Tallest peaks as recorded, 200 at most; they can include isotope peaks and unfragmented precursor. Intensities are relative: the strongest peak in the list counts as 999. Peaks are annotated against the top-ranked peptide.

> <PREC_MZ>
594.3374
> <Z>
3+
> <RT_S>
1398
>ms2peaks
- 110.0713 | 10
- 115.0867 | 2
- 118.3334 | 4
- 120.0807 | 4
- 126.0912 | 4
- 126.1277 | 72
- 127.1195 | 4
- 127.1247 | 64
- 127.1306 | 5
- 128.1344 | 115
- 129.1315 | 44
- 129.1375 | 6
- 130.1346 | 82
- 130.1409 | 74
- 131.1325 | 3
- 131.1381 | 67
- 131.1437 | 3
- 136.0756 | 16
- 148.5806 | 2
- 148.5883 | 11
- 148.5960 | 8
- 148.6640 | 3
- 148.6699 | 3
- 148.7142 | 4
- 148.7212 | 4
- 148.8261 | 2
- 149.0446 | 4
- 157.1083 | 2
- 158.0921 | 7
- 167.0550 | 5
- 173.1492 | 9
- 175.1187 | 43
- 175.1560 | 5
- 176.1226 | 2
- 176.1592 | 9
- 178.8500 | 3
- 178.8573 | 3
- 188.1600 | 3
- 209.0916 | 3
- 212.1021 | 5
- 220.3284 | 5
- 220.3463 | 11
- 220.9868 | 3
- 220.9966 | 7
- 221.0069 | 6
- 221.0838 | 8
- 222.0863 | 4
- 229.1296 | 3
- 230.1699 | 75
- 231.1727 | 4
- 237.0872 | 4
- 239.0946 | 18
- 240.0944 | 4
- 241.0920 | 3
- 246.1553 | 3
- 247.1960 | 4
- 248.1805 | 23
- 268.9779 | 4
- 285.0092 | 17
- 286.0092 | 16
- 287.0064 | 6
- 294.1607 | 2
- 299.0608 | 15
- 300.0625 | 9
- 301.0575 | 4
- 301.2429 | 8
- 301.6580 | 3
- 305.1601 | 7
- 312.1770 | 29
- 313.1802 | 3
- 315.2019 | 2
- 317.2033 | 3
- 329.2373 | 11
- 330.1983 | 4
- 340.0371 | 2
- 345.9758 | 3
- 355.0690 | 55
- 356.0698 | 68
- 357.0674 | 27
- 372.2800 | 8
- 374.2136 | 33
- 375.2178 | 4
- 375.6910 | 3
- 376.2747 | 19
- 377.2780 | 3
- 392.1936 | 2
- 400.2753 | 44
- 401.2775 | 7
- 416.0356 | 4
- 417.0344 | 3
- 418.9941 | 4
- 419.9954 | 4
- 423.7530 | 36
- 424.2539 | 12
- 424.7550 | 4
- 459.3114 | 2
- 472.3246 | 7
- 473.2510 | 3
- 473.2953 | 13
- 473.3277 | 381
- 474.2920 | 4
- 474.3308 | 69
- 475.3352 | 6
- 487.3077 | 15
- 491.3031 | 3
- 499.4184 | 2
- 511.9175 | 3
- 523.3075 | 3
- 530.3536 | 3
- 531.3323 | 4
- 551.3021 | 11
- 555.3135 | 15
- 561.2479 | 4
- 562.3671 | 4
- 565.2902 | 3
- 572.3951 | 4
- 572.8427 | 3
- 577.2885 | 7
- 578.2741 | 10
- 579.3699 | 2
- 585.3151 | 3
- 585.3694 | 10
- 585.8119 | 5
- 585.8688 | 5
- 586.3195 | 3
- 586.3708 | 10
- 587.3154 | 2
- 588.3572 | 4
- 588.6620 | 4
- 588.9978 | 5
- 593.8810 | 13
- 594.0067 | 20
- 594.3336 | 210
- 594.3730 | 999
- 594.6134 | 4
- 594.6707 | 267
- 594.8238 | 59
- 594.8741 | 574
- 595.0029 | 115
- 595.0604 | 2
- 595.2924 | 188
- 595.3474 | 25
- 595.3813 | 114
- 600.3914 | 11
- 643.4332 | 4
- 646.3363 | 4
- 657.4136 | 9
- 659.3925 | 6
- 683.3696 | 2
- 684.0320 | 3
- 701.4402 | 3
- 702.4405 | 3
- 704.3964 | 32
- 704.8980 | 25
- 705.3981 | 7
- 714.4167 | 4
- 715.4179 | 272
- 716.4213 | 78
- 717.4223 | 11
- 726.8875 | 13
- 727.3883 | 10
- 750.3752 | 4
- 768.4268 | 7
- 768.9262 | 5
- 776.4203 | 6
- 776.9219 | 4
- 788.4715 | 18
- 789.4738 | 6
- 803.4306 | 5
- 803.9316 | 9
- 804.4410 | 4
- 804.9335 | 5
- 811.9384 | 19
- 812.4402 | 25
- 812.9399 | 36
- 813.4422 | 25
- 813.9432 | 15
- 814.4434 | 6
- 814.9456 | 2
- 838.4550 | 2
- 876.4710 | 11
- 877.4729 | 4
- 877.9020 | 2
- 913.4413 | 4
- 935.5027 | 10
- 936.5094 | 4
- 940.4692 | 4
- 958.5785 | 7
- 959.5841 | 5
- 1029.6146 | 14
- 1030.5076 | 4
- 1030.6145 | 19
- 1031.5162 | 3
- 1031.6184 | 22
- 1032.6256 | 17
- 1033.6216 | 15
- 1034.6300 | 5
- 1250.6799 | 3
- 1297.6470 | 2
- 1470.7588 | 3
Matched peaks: 594.6707 [parent^3+ 13C] | 594.3336 [parent^3+] | 595.0029 [parent^3+ 13C2] | 128.1344 [reporter ion] | 130.1346 [reporter ion] | 230.1699 [cleaved tag] | 130.1409 [reporter ion] | 126.1277 [reporter ion] | 131.1381 [reporter ion] | 127.1247 [reporter ion] | 129.1315 [reporter ion] | 175.1187 [y1] | 423.7530 [y5^2+] | 374.2136 [y3] | 704.3964 [b9^2+] | 704.8980 [b9^2+ 13C] | 136.0756 [imm Y] | 473.2953 [b3] | 726.8875 [y11^2+] | 424.2539 [y5^2+ 13C] | 329.2373 [b1] | 586.3708 [b4] | 727.3883 [y11^2+ 13C] | 935.5027 [b7] | 657.4136 [b5] | 301.2429 [a1] | 768.4268 [b10^2+] | 158.0921 [y1-NH3] | 705.3981 [b9^2+ 13C2] | 129.1375 [reporter ion] | 768.9262 [b10^2+ 13C] | 588.9978 [parent-NH3^3+ 13C] | 127.1306 [reporter ion] | 231.1727 [cleaved tag 13C] | 375.2178 [y3 13C] | 127.1195 [reporter ion] | 588.6620 [parent-NH3^3+] | 424.7550 [y5^2+ 13C2] | 936.5094 [b7 13C] | 246.1553 [y2] | 229.1296 [y2-NH3] | 131.1325 [reporter ion] | 131.1437 [reporter ion] | 176.1226 [y1 13C] | 683.3696 [y10^2+] | 157.1083 [y1-H2O]
Candidate peptides:
1. [TMT6plex]-VSGIAYDK[TMT6plex]DQAR [90%]
Chemical formula: C72[13C]8H131N19[15N]2O24
Calculated monoisotopic mass: 1779.9885 Da
Error: +1.1 ppm
Bonds covered: 9 of 11
Residues the ladder does not order: Y6-D7, K8-D9
Further peaks fit a co-eluting peptide: [TMT6plex]-GHYYYPNPADK[TMT6plex], charge 3, m/z 594.98; its peaks: 376.2747 [y1] | 491.3031 [y2] | 587.3154 [b3] | 659.3925 [y4] | 750.3752 [b4] | 913.4413 [b5]

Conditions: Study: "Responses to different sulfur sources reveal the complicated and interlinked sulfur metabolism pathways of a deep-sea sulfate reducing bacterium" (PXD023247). Taxon: Oceanidesulfovibrio marinus. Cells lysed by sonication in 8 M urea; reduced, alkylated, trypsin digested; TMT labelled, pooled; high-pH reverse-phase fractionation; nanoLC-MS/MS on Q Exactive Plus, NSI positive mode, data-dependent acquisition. The sample: run type: fraction series; strain: CS1; material: cells. enzyme=trypsin. Fragmentation by HCD; spectra measured on Q Exactive Plus.